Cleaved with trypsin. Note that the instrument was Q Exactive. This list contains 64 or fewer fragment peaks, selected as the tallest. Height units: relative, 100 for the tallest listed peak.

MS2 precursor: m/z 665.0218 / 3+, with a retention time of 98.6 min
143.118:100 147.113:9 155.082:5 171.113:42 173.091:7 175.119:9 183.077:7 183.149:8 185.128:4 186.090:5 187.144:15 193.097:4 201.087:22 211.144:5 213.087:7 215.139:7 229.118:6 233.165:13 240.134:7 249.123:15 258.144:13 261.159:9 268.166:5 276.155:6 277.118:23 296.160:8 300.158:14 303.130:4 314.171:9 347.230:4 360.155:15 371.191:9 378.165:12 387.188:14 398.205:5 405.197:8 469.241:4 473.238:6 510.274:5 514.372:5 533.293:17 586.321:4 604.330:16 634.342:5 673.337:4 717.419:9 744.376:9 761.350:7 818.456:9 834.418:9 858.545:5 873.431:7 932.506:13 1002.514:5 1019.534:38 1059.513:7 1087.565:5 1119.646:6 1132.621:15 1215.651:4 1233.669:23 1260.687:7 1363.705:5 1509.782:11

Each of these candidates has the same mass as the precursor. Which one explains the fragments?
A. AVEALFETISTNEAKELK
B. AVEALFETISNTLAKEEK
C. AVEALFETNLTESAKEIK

B = AVEALFETISNTLAKEEK.

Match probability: 0.99
Fragment matches:
143.118 a2
171.113 b2
1019.534 y9
277.118 int(FE)
1233.669 y11
201.087 int(EA)
533.293 y4
604.330 y5
1132.621 y10
187.144 int(TI-CO)
360.155 int(FET-H2O)
249.123 int(FE-CO)
300.158 b3
387.188 y3-H2O
932.506 y8
233.165 int(LF-CO)
258.144 y2-H2O
378.165 int(FET)
1509.782 y13
261.159 int(LF)
371.191 b4
818.456 y7
314.171 int(EAL)
717.419 y6
147.113 y1
405.197 y3
296.160 int(EAL-H2O)
215.139 int(TI)
173.091 int(EA-CO)
183.077 int(EA-H2O)
229.118 int(VE)
276.155 y2
1002.514 y9-NH3
510.274 y9++
185.128 int(AL)
1215.651 y11-H2O
303.130 int(SNT)
586.321 y5-H2O